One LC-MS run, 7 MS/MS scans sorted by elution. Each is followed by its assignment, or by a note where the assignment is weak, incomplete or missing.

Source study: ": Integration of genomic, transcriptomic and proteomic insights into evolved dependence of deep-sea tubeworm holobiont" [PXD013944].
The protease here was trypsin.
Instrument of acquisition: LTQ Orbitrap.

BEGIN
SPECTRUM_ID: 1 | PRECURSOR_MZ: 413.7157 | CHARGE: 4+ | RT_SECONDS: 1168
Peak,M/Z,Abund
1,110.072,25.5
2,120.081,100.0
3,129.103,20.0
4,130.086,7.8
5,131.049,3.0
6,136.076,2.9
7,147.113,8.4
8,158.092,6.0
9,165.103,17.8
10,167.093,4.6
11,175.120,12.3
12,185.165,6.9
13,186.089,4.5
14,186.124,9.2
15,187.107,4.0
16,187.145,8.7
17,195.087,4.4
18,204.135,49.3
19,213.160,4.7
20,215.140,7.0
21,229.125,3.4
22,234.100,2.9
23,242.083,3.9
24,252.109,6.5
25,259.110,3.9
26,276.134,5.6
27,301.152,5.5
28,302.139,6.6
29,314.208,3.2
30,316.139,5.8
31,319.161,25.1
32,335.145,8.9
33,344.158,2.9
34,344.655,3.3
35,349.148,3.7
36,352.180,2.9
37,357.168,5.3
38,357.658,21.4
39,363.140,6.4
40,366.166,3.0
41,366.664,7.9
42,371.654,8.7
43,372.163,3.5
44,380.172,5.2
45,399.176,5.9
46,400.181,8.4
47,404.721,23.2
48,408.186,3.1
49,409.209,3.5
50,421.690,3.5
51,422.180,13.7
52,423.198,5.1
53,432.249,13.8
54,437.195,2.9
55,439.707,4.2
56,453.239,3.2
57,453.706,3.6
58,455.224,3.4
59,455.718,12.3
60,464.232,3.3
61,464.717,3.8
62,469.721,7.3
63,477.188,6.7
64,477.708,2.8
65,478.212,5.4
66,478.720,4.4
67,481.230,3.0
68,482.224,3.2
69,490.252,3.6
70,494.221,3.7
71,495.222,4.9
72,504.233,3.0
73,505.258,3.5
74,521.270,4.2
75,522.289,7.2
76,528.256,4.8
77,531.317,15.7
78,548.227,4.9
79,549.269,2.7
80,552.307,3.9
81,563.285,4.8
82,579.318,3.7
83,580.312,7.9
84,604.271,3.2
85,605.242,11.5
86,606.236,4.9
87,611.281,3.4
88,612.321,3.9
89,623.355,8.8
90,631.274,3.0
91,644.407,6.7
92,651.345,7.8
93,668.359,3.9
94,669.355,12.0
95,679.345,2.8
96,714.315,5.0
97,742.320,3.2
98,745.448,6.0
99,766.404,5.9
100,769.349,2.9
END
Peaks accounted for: y(1) +K 147.113 | y(2) +G 204.135 | y(3) +D 319.161 | y(4) +I 432.249 | y(5) +V 531.317 | y(6) +L 644.407 | y(7) +T 745.448 | b(2) +FQ 276.134 | b(8) 769.349 | b(9)++ +H 453.706 | b(10)++ +T 504.233 | y(1)-H2O 129.103 | y(1)-NH3 130.086 | y(2)-H2O 186.124 | y(2)-NH3 187.107 | y(3)-H2O 301.152 | y(3)-NH3 302.139 | y(13)-NH3++ 651.345 | y(14)-H2O++ 679.345 | b(2)-NH3 259.110 | b(4)-H2O 372.163 | b(10)-H2O++ 495.222 | precursor-NH3++++ 409.209 | internal QG-CO 158.092 | internal GH-CO 167.093 | internal LV-CO 185.165 | internal QG 186.089 | internal TL-CO 187.145 | internal GH 195.087 | internal LV 213.160 | internal TL 215.140 | internal HN 252.109 | internal TLV 314.208 | internal QGGH 380.172 | Imm-H 110.072 | Imm-F 120.081
Suggested sequence: FQGGHNAGHTLVIDGK with an M+1 precursor (prob. 0.99)
Elemental formula: C72H111N23O22
Share of listed intensity explained: 52%

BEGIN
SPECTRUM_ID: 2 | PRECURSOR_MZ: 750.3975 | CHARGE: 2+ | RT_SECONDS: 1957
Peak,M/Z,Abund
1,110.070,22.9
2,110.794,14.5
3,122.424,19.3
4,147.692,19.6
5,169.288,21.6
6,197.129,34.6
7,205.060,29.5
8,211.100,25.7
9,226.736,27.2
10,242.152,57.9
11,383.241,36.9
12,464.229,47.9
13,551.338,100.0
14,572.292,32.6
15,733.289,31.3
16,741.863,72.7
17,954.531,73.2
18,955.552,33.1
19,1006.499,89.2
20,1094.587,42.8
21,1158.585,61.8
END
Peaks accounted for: y(3) +HVK 383.241 | y(5) +PA 551.338 | y(10) 954.531 | y(12) +GM(+15.99) 1158.585 | b(3) +AGI 242.152 | y(12)-CH4SO 1094.587 | Imm-H 110.070
Suggested sequence: AGIVGM(+15.99)GGAAFPAHVK with an M+1 precursor (prob. 0.90)
Elemental formula: C67H107N19O18S
Share of listed intensity explained: 44%

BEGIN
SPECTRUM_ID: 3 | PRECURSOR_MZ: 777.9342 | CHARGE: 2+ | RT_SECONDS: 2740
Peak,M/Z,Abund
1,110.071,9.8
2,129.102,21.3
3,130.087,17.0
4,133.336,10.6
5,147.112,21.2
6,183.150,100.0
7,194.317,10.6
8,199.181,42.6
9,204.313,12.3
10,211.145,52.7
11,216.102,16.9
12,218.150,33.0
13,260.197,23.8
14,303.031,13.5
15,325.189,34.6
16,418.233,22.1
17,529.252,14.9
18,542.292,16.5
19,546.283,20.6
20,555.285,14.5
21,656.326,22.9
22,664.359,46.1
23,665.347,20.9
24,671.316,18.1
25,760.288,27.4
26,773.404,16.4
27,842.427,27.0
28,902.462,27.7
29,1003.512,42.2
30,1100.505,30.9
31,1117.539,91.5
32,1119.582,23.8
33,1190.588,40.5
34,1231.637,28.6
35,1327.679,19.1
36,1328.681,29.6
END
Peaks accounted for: y(1) +K 147.112 | y(2) +A 218.150 | y(4) +AE 418.233 | y(5) +Q 546.283 | y(7) +QV 773.404 | y(8) +E 902.462 | y(9) +T 1003.512 | y(10) +N 1117.539 | y(12) +PL 1327.679 | y(12)++ 664.359 | y(1)-H2O 129.102 | y(1)-NH3 130.087 | y(5)-NH3 529.252 | y(10)-NH3 1100.505 | a(2) 199.181 | internal IP-CO 183.150 | internal IP 211.145 | internal PLN 325.189 | y(12) iso1 1328.681
Suggested sequence: LIPLNTEQVQAEAK with an M+1 precursor (prob. 0.99)
Elemental formula: C68H116N18O23
Share of listed intensity explained: 67%

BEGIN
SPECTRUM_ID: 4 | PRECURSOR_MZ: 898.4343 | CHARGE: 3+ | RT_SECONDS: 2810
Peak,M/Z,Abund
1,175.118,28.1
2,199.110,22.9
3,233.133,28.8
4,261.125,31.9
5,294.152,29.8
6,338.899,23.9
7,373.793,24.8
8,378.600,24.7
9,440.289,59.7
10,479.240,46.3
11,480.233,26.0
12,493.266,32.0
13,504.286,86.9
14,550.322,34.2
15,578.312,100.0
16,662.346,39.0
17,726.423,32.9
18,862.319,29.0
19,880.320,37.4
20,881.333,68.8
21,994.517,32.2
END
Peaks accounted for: y(4) 504.286 | y(6) +SA 662.346 | b(3) +HGV 294.152 | b(5) +NA 479.240 | b(6) +V 578.312 | y(4)-CH4SO 440.289
Suggested sequence: HGVNAVFQGTPYESNSDVQSAPLM(+15.99)K with an M+1 precursor (prob. 0.60)

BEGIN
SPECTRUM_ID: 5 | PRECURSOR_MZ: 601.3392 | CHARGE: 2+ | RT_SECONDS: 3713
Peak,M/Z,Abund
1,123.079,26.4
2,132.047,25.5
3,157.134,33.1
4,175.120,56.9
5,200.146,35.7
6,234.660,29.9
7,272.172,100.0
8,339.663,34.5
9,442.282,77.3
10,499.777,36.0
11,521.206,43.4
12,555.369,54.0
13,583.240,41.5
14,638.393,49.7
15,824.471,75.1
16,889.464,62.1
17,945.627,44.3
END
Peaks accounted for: y(1) +R 175.120 | y(2) +P 272.172 | y(4) +GI 442.282 | y(5) +I 555.369 | a(2) 157.134
Suggested sequence: IAQWM(+15.99)IGIPR with an M+1 precursor (prob. 0.40)

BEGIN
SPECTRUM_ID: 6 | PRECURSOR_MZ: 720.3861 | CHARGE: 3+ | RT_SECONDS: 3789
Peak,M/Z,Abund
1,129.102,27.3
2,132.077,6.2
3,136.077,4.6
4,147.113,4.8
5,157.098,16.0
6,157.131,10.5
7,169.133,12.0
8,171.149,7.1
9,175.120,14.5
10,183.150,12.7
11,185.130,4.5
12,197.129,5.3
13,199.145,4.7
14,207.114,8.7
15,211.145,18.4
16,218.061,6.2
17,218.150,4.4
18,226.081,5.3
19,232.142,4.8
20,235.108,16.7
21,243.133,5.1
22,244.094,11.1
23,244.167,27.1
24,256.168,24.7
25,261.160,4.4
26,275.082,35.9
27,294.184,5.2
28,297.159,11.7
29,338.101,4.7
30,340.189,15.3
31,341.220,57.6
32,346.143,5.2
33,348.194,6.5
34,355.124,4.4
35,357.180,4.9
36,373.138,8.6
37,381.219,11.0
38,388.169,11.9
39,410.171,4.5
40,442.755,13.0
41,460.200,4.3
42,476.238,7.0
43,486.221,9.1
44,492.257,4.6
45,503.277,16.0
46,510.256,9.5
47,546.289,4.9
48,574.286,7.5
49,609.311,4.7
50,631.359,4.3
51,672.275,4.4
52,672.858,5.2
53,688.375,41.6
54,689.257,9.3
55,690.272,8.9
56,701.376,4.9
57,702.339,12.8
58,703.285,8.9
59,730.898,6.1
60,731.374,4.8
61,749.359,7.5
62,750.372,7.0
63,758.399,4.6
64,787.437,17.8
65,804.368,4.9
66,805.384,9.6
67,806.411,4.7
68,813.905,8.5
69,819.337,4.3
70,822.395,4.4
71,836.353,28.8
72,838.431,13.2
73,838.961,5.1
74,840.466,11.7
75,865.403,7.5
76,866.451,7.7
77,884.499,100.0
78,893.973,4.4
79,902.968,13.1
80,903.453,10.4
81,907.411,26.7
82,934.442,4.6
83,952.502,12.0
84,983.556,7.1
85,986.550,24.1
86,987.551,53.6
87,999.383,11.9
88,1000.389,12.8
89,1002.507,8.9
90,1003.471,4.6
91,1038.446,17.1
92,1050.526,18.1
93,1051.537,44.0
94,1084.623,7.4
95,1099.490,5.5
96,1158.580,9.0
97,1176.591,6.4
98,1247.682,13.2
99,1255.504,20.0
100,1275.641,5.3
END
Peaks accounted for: y(1) +R 175.120 | y(2) +G 232.142 | y(6) 631.359 | y(7) +G 688.375 | y(8) +V 787.437 | y(9) +P 884.499 | y(9)++ 442.755 | y(10) +V 983.556 | y(11) +T 1084.623 | b(2) +GV 157.098 | a(2) 129.102
Suggested sequence: GVM(+15.99)VESTGSPITVPVGQGTLGR with an M+1 precursor (prob. 0.90)
Elemental formula: C91H156N26O32S
Share of listed intensity explained: 21%

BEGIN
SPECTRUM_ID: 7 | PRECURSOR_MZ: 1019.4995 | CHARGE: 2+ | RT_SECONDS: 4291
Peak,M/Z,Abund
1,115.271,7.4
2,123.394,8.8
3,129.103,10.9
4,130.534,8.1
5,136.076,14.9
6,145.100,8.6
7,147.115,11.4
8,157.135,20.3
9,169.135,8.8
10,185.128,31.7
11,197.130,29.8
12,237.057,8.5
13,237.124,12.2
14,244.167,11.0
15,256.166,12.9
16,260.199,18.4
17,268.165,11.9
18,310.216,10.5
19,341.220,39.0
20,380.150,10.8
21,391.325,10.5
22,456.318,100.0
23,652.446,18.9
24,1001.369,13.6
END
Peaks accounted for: y(1) +K 147.115 | y(2) +I 260.199 | y(4) +PV 456.318 | y(6) +PV 652.446 | b(2) +AL 185.128 | b(3) +A 256.166 | y(1)-H2O 129.103 | a(2) 157.135 | internal PV-CO 169.135 | internal PV 197.130 | internal PVI 310.216 | Imm-Y 136.076
Suggested sequence: ALATYDDFDDGSNPVPVIK with an M+1 precursor (prob. 0.90)
Elemental formula: C91H137N21O32
Share of listed intensity explained: 66%